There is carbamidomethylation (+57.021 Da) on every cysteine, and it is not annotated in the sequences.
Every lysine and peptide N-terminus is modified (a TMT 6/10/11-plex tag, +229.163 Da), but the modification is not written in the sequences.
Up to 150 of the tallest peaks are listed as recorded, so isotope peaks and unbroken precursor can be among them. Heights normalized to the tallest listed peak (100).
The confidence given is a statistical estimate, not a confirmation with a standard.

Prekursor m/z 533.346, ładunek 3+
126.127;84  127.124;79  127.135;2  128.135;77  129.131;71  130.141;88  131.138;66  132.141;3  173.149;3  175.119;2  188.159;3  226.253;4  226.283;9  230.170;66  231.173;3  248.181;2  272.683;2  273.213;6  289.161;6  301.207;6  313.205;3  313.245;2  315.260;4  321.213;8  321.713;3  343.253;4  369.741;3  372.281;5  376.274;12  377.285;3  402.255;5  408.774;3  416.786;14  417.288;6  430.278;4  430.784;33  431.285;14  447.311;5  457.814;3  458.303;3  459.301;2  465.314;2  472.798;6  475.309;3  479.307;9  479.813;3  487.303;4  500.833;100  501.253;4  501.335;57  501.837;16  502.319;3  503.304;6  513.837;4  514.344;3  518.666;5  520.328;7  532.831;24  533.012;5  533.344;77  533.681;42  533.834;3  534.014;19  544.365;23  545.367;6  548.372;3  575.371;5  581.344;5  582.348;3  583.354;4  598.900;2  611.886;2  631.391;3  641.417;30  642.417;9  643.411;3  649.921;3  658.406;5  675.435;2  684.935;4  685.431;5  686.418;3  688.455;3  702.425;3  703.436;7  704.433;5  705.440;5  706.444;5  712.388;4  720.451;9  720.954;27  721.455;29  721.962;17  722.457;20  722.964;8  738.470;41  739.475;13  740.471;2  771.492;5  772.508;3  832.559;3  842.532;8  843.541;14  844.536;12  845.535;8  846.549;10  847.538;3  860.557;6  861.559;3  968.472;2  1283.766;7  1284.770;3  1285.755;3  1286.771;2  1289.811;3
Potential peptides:
#1 ATTKPPPAK - high, 99%
Modified residues: only the fixed ones
Monoisotopic mass: 1597.0172 Da
Explained intensity: 65%
Backbone bonds with an ion: 8 of 8
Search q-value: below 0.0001
Source protein: Nucleolar and coiled-body phosphoprotein 1 (NOLC1, Q14978)
Residues: 348-356
Protein's organism: Homo sapiens
Labelled peaks:
- y1 +K, 376.274
- y2 +A, 447.311
- y3 +P, 544.365
- y3++, 272.683
- y4 +P, 641.417
- y4++, 321.213
- y5 +P, 738.470
- y5++, 369.741
- y6++ +K, 548.372
- y7++ +T, 598.900
- b1 +A, 301.207
- b2 +T, 402.255
- b3 +T, 503.304
- b4 +K, 860.557
- b4++, 430.784
- b5++ +P, 479.307
- b8++ +PPA, 611.886
- y2-NH3, 430.278
- y5-NH3, 721.455
- b4-NH3, 843.541
- a1, 273.213
- a3, 475.309
- a4, 832.559
- precursor+++, 533.344
- intact tag, 230.170
- reporter ion, 126.127
- reporter ion, 127.124
- reporter ion, 127.135
- reporter ion, 128.135
- reporter ion, 129.131
- reporter ion, 130.141
- reporter ion, 131.138
- reporter ion 13C, 132.141
- intact tag 13C, 231.173
- y4++ 13C, 321.713
- b4++ 13C, 431.285
- b5++ 13C, 479.813
- precursor+++ 13C, 533.681
- precursor+++ 13C2, 534.014
- y3 13C, 545.367
- y4 13C, 642.417
- y5-NH3 13C, 722.457
- y5 13C, 739.475
- b4 13C, 861.559

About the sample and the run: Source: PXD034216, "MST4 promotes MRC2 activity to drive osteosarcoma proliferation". This one is from Homo sapiens. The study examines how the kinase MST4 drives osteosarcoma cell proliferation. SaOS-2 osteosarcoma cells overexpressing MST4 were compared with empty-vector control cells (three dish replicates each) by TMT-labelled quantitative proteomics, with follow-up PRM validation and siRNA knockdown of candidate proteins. Recorded for this sample: strain: SaOS-2; material: osteosarcoma cells; tmt mix: MST4 overexpression and empty vector control, three replicates each. Cleaved with trypsin. Data were collected with HCD fragmentation on Orbitrap Fusion.